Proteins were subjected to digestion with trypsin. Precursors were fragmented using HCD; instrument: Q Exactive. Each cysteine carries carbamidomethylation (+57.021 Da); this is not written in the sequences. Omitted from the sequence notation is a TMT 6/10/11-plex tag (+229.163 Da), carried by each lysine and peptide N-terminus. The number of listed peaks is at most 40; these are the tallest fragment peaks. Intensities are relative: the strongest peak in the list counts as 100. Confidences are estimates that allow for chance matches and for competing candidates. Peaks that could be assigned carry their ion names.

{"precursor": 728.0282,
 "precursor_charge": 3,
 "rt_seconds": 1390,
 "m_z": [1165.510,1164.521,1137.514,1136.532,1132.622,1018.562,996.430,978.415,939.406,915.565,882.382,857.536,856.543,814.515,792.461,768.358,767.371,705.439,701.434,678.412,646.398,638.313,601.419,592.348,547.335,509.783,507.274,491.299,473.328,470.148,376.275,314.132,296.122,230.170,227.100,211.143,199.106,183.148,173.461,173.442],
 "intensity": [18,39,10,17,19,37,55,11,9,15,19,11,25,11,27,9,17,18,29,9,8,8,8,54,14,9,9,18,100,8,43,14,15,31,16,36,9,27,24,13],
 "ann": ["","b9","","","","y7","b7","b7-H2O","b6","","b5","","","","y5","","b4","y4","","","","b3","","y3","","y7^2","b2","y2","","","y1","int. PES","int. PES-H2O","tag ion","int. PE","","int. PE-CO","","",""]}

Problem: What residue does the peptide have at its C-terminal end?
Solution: K, lysine.

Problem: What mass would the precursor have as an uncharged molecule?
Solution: 2181.063 Da, i.e. (m/z − 1.00728) × 3.

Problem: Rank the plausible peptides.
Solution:
  YNMEN[+0.9840]GGPAPESITDK (very strong, 98%)

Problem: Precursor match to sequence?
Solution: Referenced to the computed m/z of 728.0295, the error is -1.7 ppm.